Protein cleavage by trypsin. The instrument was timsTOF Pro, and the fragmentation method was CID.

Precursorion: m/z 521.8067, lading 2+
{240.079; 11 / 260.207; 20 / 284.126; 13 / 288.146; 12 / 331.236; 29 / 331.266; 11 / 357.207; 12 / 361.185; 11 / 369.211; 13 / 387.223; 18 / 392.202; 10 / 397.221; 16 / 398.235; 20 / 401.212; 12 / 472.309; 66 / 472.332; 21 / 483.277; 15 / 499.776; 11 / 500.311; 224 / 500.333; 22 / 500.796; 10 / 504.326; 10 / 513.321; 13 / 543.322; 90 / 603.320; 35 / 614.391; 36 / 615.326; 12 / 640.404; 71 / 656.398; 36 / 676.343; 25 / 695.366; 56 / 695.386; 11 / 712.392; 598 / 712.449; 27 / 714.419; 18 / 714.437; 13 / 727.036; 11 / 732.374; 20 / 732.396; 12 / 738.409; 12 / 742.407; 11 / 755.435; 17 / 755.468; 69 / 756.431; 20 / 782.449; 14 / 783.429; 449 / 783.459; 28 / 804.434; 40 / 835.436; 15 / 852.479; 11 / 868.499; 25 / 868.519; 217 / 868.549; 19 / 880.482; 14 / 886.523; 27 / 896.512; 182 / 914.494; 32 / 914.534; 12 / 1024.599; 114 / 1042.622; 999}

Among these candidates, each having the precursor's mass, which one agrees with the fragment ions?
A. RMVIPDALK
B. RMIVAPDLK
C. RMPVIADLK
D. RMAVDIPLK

A, RMVIPDALK. Ion types: b and y; matched: 11 for A, 7 for B, 5 for C and 5 for D.

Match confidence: very high, 99%
Ion assignments: 331.236 -> y3+; 543.322 -> y5+; 656.398 -> y6+; 755.468 -> y7+; 886.523 -> y8+; 288.146 -> b2+; 387.223 -> b3+; 500.311 -> b4+; 712.392 -> b6+; 783.429 -> b7+; 896.512 -> b8+; 868.499 -> y8-H2O+; 369.211 -> b3-H2O+; 483.277 -> b4-NH3+; 695.366 -> b6-NH3+; 472.309 -> a4+; 755.435 -> a7+; 868.519 -> a8+; 1042.622 -> prec+; 284.126 -> int PDA